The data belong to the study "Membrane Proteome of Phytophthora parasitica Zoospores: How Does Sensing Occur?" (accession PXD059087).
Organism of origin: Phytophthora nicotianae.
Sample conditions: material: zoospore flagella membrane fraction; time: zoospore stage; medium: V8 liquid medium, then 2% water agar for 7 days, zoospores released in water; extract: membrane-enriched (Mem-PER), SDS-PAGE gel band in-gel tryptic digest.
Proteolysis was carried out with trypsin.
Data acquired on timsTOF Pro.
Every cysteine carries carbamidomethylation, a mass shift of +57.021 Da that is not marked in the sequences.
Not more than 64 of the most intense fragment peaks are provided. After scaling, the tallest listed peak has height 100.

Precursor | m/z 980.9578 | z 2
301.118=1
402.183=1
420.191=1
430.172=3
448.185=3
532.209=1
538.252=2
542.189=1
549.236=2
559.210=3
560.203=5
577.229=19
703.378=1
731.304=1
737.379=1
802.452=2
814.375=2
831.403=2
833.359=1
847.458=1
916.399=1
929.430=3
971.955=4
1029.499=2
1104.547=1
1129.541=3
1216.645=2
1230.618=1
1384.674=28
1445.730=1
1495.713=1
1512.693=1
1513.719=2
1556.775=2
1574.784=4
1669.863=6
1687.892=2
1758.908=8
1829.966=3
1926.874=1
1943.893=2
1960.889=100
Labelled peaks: 538.252 (y4+), 929.430 (y7+ +DYI), 1129.541 (y9+ +TV), 1384.674 (y12+ +PGT), 1513.719 (y13+ +E), 301.118 (b3+ +EGN), 448.185 (b4+ +F), 577.229 (b5+ +E), 731.304 (b7+ +PG), 1495.713 (y13-H2O+), 430.172 (b4-H2O+), 560.203 (b5-NH3+), 420.191 (a4+), 549.236 (a5+), 971.955 (parent-H2O++), 1960.889 (parent+)
Shortlist:
1. EGNFEPGTTVDYIEDFK	probable, 90%
Mods: none
Molecular formula: C88H125N19O32
Theoretical neutral mass: 1959.8738 Da
Precursor mass error: +13.9 ppm
Intensity explained: 76%
Backbone bonds with an ion: 7 of 16
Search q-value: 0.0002
Neutral mass: 1959.901 Da
Order not shown by the fragments: E1-N3, P6-G7, T9-V10, D11-I13, E14-K17